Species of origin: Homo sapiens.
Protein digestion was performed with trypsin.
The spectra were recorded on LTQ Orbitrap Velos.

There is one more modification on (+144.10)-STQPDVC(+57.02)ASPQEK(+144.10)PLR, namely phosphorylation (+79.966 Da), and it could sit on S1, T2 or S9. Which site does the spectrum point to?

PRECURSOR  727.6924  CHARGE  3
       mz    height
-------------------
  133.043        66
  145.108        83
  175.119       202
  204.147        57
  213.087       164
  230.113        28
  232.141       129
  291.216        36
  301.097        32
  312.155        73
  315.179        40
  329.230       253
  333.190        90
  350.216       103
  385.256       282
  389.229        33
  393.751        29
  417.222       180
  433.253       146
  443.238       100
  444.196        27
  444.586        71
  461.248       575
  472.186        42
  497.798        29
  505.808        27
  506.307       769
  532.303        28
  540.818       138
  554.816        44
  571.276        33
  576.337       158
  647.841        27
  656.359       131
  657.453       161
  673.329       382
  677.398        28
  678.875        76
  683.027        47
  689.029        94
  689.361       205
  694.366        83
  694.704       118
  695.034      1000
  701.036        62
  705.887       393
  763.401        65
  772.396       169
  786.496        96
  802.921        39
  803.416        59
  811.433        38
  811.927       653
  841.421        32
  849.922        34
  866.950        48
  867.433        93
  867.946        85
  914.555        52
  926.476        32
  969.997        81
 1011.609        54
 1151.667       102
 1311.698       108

A fit to b2 at 333.190, b3 at 461.248 and b5 at 673.329 is obtained with S9 and not with T2. Looking at b1 at 232.141, b3 at 461.248 and b5 at 673.329, the match is with S9, not with S1. Site = S9; peptide = (+144.10)-STQPDVC(+57.02)AS(+79.97)PQEK(+144.10)PLR.

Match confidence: secure, 99%
Marked peaks:
- 695.034: p-98(3+)
- 506.307: y7(2+)
- 811.927: y13-98(2+)
- 461.248: b3
- 705.887: y11-98(2+)
- 673.329: b5
- 385.256: y3
- 329.230: y4(2+)
- 175.119: y1
- 772.396: b6
- 213.087: internal PD
- 657.453: y4
- 576.337: y9-98(2+)
- 433.253: a3
- 540.818: y8-98(2+)
- 656.359: y10-98(2+)
- 232.141: b1
- 1311.698: y10-98
- 1151.667: y9-98
- 443.238: b3-18
- 786.496: y5
- 333.190: b2
- 145.108: intact tag
- 312.155: internal PDV
- 133.043: immonium C(cam)
- 763.401: y12-98(2+)
- 204.147: a1
- 1011.609: y7
- 914.555: y6
- 472.186: internal PDVC(+57.02)
- 315.179: b2-18
- 849.922: b13-98(2+)
- 926.476: y15-98(2+)
- 393.751: y5(2+)
- 497.798: y7-17(2+)
- 230.113: internal TQ